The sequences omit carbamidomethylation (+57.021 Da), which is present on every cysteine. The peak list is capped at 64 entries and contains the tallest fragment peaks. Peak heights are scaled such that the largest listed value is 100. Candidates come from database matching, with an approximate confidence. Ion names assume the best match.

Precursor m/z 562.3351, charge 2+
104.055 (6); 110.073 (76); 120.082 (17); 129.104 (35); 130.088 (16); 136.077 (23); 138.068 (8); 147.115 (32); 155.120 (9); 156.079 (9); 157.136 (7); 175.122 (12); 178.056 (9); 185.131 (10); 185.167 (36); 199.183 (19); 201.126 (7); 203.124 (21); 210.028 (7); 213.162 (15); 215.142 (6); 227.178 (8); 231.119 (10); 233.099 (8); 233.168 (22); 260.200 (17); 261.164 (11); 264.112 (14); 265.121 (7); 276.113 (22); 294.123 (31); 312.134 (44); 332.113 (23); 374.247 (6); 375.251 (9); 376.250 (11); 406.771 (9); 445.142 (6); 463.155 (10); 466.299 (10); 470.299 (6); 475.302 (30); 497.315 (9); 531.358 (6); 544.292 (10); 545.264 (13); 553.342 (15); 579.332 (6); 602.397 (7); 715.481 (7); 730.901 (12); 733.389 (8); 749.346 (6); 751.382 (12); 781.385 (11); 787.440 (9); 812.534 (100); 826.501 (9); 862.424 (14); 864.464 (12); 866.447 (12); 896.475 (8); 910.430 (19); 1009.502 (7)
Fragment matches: immonium H = 110.073; y_1-H2O = 129.104; y_1-NH3 = 130.088; y_1 = 147.115; LA-CO internal = 157.136; LA internal = 185.131; IL-CO internal = 199.183; IL internal = 227.178; y_2 = 260.200; b_3-H2O = 294.123; b_3 = 312.134; y_8 2+ = 406.771; y_9-H2O 2+ = 466.299; y_9 2+ = 475.302; y_5 = 531.358; PLATGI internal = 553.342; y_6 = 602.397; y_7 = 715.481; b_8 = 751.382; y_8 = 812.534; b_9 = 864.464
Shortlist:
* SSHPLATGILK, 99%
Modified residues: none
Formula: C50H86N14O15
Calculated monoisotopic mass: 1122.6397 Da
Mass error: +14.2 ppm
Explained intensity: 50%
Cleavages seen: 8 of 10
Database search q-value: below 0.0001
Another precursor seems to contribute: IFIQEESEK, charge 2, m/z 561.80; its peaks: b_2 = 261.164; b_3 = 374.247; y_6 = 749.346; y_7 = 862.424; y_8 = 1009.502

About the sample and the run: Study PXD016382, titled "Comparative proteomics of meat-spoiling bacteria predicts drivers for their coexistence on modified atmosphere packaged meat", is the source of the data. Experimental condition: material: bacterial cells; medium: meat simulation medium; time: exponential growth phase. The enzyme used for digestion was trypsin. Instrument and fragmentation method: Q Exactive HF-X, HCD.